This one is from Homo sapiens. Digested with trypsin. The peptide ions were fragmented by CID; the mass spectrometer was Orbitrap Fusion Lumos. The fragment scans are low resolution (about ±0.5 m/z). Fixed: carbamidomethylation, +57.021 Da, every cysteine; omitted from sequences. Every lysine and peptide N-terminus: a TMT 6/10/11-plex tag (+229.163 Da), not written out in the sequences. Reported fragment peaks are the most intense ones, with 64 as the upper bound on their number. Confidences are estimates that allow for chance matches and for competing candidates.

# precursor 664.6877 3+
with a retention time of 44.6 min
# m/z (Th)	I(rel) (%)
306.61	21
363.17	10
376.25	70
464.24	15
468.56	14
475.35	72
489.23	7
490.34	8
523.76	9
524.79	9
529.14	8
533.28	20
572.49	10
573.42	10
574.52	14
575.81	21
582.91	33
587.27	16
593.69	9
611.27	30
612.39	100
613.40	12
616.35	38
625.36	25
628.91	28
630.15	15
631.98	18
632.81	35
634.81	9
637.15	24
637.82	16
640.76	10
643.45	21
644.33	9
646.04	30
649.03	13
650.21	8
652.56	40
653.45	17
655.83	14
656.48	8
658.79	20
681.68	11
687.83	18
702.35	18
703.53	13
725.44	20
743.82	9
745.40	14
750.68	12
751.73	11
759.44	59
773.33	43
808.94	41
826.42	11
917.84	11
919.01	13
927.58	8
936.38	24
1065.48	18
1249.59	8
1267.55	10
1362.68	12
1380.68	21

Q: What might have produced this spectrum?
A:
- NAGDDAYETTLHVK (prob. 99%)

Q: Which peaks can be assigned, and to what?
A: 376.25 (y1); 464.24 (y6^2+); 475.35 (y2); 529.14 (y7^2+); 533.28 (b8^2+); 587.27 (b4); 612.39 (y3); 613.40 (y3 isotope); 625.36 (b10-18^2+); 646.04 (y9^2+); 658.79 (parent-18^3+); 702.35 (b5); 725.44 (y4); 759.44 (b12^2+); 773.33 (b6); 808.94 (b13^2+); 826.42 (y5); 927.58 (y6); 936.38 (b7); 1065.48 (b8); 1267.55 (b10); 1380.68 (b11)